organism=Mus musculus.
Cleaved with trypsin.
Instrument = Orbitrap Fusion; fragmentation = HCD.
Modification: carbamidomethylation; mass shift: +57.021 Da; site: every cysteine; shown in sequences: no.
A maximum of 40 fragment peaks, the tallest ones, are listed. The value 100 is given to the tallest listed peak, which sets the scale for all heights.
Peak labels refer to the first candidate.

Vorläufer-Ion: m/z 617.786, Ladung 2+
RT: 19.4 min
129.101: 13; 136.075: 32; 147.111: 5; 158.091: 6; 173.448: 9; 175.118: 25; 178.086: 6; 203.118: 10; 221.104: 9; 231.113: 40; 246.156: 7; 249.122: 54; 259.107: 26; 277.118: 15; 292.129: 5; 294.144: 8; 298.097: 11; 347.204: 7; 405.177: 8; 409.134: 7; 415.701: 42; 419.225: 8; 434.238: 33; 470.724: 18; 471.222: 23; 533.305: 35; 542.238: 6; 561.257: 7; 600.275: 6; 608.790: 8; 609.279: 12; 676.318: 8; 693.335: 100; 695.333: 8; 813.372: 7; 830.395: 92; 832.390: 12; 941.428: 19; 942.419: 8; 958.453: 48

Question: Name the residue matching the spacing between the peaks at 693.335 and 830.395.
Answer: Observed 137.060, residue mass 137.059, matched to histidine (H).

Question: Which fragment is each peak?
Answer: 136.075 = imm. Y, 158.091 = y1-NH3, 175.118 = y1, 246.156 = y2, 249.122 = a2, 259.107 = b2-H2O, 277.118 = b2, 292.129 = internal-YQ, 298.097 = internal-HC, 347.204 = y3, 405.177 = b3, 415.701 = y7^2, 434.238 = y4, 470.724 = y8-H2O^2, 471.222 = y8-NH3^2, 533.305 = y5, 542.238 = b4, 561.257 = y9^2, 693.335 = y6, 813.372 = y7-NH3, 830.395 = y7, 941.428 = y8-NH3, 958.453 = y8

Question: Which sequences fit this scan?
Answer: [Acetyl]-AYQHCVSTAR
Est. probability: 90%

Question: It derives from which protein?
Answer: MICOS complex subunit Mic25 (Chchd6, Q91VN4), residues 262 to 271.

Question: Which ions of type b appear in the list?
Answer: b2, b3 and b4.

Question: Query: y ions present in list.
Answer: y1, y2, y3, y4, y5, y6, y7, y8 and y9.

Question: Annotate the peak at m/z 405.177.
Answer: m/z: 405.177 | Ion: b3 | Description: the first 3 residues (AYQ), charge 1+